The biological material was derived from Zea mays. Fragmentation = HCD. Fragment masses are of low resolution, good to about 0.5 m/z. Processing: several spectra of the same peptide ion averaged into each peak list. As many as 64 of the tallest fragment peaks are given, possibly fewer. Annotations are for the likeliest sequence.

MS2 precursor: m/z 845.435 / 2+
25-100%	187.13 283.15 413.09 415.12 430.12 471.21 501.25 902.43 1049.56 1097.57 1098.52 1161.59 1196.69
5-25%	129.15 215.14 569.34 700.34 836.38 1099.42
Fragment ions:
b2 187.13
b3-H2O 283.15
b4-NH3 413.09
b4 430.12
a5 501.25
parent-H2O 2+ 836.38
b9 1049.56
y10 1161.59
Candidates: {"DANEVLM(ox)FLGPQALR": "90%"}
Elemental formula: C74H120N20O23S; Residues the ladder does not order: D1-A2, N3-E4, L6-L9, G10-R15